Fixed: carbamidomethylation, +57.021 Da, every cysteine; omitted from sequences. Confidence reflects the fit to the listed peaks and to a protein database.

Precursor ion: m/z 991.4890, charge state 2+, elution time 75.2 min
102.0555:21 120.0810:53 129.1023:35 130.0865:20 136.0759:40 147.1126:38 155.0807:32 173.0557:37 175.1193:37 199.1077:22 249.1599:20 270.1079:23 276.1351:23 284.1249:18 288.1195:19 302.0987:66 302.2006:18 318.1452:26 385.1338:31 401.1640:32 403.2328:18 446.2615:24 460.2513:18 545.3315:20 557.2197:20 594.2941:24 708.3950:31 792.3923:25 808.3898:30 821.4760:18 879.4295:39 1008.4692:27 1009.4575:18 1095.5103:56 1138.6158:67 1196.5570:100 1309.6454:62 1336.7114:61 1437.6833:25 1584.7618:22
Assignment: ATEGTDAPTPGYLYVDLAK 0.90
Mods: none
Theoretical neutral mass: 1980.9680 Da
Precursor error: -2.3 ppm
Matched intensity: 41%
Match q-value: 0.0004
Protein match: ENTH domain-containing protein (PHATRDRAFT_bd1316, B7S413)
Residues: 9-27
Order not shown by the fragments: A1-A7, P8-T9, P10-Y12, D16-A18
Peak assignments:
102.0555 → immonium E
129.1023 → y1-H2O
130.0865 → y1-NH3
136.0759 → immonium Y
147.1126 → y1
155.0807 → b2-H2O
270.1079 → internal TEG-H2O
284.1249 → b3-H2O
288.1195 → internal TEG
318.1452 → internal PGY
446.2615 → y4
545.3315 → y5
557.2197 → b6-H2O
594.2941 → internal PGYLY
708.3950 → y6
821.4760 → y7
1138.6158 → y10
1336.7114 → y12

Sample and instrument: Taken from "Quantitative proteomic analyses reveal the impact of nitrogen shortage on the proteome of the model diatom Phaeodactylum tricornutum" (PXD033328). Sampled organism(s): Phaeodactylum tricornutum. The sample: strain: Pt1 CCMP2561; material: cells; time: 7 days. The peptides result from digestion with trypsin. Acquired on Q Exactive HF with HCD.